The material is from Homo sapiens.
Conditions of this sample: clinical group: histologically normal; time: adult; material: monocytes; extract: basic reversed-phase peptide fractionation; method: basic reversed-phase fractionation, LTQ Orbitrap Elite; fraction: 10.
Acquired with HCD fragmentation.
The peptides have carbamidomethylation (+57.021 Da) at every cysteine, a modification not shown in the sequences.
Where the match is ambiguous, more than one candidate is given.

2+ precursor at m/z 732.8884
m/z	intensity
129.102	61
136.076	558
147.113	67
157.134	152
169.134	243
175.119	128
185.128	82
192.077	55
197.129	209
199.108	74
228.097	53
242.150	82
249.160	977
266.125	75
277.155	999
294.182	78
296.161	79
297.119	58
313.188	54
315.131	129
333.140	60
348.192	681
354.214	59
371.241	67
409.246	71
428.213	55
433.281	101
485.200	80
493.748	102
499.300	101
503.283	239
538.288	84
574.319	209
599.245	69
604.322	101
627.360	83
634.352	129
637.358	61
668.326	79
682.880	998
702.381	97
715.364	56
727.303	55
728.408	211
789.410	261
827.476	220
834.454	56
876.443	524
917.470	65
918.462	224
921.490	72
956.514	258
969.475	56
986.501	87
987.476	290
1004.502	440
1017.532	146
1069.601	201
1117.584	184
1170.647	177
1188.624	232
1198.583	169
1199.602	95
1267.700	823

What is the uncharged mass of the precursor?
Evaluating 2 × (m/z − 1.00728) gives 1463.762 Da.

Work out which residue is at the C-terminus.
It is lysine (K).

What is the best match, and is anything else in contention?
#1 YLAIQSSQAGGELK [high]

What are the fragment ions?
- 147.113: y1
- 503.283: y5
- 574.319: y6
- 702.381: y7
- 789.410: y8
- 876.443: y9
- 1004.502: y10
- 1117.584: y11
- 1188.624: y12
- 277.155: b2
- 348.192: b3
- 129.102: y1-H2O
- 987.476: y10-NH3
- 493.748: y10-H2O 2+
- 249.160: a2
- 157.134: LA-CO internal
- 185.128: LA internal
- 242.150: IQ internal
- 313.188: AIQ internal
- 315.131: AGGE internal
- 136.076: immonium Y

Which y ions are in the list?
y1, y5, y6, y7, y8, y9, y10, y11 and y12.

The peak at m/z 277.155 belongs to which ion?
Ion b2 is the peak at m/z 277.155: the first 2 residues (YL), charge 1+.

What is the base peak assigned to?
The annotation at m/z 277.155 is b2, which stands for the first 2 residues (YL), charge 1+.

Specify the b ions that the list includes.
b2 and b3.